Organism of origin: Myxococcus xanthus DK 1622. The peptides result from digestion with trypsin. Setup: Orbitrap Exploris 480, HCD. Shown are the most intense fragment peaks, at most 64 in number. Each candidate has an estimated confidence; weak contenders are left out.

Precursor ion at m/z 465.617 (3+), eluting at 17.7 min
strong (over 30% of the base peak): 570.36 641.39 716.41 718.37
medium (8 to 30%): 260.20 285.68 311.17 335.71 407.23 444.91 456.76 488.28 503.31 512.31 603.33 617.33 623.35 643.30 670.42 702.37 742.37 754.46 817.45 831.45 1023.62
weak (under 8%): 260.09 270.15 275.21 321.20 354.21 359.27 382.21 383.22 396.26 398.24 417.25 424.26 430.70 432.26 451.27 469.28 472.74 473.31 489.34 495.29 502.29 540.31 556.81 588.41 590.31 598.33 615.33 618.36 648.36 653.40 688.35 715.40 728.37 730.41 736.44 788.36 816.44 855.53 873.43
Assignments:
  260.20 y2 +IK
  359.27 y3 +V
  473.31 y4 +N
  570.36 y5 +P
  285.68 y5^2+
  321.20 y6^2+ +A
  855.53 y8 +TI
  1023.62 y10 +PA
  512.31 y10^2+
  469.28 b5
  540.31 b6 +A
  503.31 y10-18^2+
  354.21 b4-18
  451.27 b5-18
  623.35 b7-18
  736.44 b8-18
  270.15 internal-PAT
  311.17 internal-PNV
  382.21 internal-APNV
  398.24 internal-KPAT
  424.26 internal-PNVI
Candidate sequences:
1. TAAKPATIAPNVIK	0.99
Modified residues: none | Explained intensity: 33% | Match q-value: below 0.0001 | Source protein: Peptidase, M4 (Thermolysin) family (MXAN_2754, Q1D8Q2) | Residues: 25-38 | Observed mass: 1393.829 Da | Order not fixed by the main ion series: T1-K4, T7-I8, I13-K14
Probable co-eluting peptide: VLTEALER (2+, m/z 465.77): y3 417.25, y4 488.28, y5 617.33, y6 718.37, y7 831.45